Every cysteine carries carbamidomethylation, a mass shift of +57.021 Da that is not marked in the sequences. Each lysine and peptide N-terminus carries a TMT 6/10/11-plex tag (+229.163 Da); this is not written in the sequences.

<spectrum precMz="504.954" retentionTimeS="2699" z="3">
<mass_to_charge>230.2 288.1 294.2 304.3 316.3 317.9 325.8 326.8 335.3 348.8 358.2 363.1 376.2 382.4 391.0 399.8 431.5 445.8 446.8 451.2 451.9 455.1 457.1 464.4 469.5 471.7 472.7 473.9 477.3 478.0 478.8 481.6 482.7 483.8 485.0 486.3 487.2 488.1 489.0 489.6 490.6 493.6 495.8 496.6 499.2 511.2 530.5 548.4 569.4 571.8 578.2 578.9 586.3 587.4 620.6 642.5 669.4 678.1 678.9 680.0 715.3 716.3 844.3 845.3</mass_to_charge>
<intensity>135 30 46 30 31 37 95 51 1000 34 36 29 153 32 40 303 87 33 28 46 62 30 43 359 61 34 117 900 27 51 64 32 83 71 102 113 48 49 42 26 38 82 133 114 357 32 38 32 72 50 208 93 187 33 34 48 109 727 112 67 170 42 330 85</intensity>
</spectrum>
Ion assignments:
- y(3) 2+, 335.3
- y(1), 376.2
- y(4) 2+, 399.8
- y(5) 2+, 464.4
- b(6)-NH3 2+ or b(6)-H2O 2+, 482.7
- precursor-H2O 3+, 499.2
- y(7) 2+, 578.2
- b(3), 586.3
- b(3) isotope, 587.4
- y(3), 669.4
- b(4), 715.3
- b(4) isotope, 716.3
- b(5), 844.3
- b(5) isotope, 845.3
Assignment: QVEEEHRK (confident, 99%)
Molecular formula: C59[13C]8H111N17[15N]2O20; Bonds covered: 5 of 7; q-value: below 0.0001; Residues the ladder does not order: V2-E3, H6-R7

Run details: Biological source: Rattus norvegicus. Experimental condition: strain: Han Wistar (RjHan:WI); time: 12 weeks on diet; diet: CDAA and CSAA animals mixed in one TMT plex. Enzyme used for proteolysis: trypsin. MS instrument: Orbitrap Fusion Lumos | fragmentation: CID. MS2 resolution: low (0.5 m/z tolerance).